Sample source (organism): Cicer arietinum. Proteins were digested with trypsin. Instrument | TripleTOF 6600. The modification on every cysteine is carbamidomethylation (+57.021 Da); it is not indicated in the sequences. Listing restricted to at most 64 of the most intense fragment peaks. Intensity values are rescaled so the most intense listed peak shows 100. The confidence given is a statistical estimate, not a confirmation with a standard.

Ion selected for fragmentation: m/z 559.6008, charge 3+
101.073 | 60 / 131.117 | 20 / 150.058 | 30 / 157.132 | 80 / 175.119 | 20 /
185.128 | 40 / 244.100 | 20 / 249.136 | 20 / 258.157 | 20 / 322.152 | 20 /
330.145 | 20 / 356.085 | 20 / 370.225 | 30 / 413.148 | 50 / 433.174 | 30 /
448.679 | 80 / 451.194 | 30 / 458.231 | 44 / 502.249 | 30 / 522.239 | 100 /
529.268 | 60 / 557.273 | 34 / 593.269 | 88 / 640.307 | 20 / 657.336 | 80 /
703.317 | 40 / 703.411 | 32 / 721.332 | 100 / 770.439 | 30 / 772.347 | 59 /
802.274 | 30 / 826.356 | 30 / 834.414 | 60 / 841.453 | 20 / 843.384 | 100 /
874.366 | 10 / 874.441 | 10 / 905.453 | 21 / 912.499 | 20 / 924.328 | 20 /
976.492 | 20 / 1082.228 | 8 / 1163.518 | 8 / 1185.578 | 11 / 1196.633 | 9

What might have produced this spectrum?
ALDQSDAAAIQAAEM[+15.9949]R (99%)

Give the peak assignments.
a2 at 157.132; y1 at 175.119; b2 at 185.128; y2-CH4SO at 258.157; y2 at 322.152; y3 at 451.194; y4 at 522.239; y5 at 593.269; y6-H2O at 703.317; y6 at 721.332; b8 at 772.347; b9-NH3 at 826.356; y7 at 834.414; y8-CH4SO at 841.453; b9 at 843.384; y8 at 905.453; y9 at 976.492; y12-CH4SO at 1185.578

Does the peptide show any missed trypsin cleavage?
Zero.